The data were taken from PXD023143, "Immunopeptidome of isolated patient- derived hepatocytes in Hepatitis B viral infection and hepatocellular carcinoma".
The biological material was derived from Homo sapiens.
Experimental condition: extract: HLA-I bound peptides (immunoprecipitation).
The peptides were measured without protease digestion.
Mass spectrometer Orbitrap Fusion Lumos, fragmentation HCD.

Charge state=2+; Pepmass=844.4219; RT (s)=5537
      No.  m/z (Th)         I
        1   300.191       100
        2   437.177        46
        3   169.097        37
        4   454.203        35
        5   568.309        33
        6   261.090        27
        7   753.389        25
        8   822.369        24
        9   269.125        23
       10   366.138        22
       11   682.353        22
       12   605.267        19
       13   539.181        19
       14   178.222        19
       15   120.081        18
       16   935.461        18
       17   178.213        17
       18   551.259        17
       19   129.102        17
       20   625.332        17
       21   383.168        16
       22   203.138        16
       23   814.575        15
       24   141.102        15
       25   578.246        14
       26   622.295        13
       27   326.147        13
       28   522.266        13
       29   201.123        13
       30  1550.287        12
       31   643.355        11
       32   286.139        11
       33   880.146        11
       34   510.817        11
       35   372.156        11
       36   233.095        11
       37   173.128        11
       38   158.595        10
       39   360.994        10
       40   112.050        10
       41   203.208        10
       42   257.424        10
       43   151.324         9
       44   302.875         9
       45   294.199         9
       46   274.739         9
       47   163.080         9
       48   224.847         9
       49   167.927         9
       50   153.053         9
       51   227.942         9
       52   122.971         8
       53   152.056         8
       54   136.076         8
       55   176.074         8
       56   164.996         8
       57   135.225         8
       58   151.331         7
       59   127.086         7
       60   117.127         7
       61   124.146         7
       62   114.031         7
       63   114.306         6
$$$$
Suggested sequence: MEYDGILIAGGPGNPAL, confident
Elemental formula: C75H118N18O24S
Theoretical neutral mass: 1686.8287 Da
Precursor mass error: +0.3 ppm
Bonds covered: 9 of 16
Protein: Carbamoyl-phosphate synthase [ammonia], mitochondrial (CPS1, P31327)
Protein positions: 254-270
Organism: Homo sapiens
Observed mass: 1686.829 Da
Order not shown by the fragments: M1-E2, Y3-D4, G5-L7, P12-N14, A16-L17
Interpreted peaks: 136.08 -> imm(Y), 203.14 -> y2, 233.10 -> a2, 261.09 -> b2, 269.13 -> internal-PGN, 286.14 -> internal-DGI, 300.19 -> y3, 326.15 -> internal-GPGN, 539.18 -> b4, 568.31 -> y6, 625.33 -> y7, 682.35 -> y8, 753.39 -> y9, 822.37 -> b7, 935.46 -> b8